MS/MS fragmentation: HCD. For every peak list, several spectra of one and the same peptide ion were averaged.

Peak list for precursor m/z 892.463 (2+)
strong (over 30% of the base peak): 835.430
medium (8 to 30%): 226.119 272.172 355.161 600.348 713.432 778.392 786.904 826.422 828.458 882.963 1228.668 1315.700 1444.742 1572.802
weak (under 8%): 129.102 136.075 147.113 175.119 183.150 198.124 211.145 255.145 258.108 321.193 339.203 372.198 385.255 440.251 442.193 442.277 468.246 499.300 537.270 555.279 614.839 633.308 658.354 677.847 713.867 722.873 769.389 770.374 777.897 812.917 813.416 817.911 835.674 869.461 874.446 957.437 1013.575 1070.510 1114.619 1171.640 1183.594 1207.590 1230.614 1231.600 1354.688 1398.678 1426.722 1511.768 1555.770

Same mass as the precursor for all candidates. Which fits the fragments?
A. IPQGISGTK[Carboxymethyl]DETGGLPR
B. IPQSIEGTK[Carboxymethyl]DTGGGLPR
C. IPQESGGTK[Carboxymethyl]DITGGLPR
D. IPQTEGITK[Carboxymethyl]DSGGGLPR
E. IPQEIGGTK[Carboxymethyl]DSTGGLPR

It is C, IPQESGGTK[Carboxymethyl]DITGGLPR. Totals of matched b and y ions: 8 for A, 8 for B, 13 for C, 8 for D and 9 for E.

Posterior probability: 99%
Fragment annotation:
175.119: y1
183.150: a2
211.145: b2
255.145: y2-NH3
272.172: y2
321.193: b3-H2O
339.203: b3
355.161: internal-PQE
385.255: y3
440.251: a4
442.193: internal-PQES
442.277: y4
468.246: b4
499.300: y5
537.270: b5-H2O
555.279: b5
600.348: y6
713.432: y7
770.374: b8
778.392: y15-H2O++
828.458: y8
1555.770: y15-H2O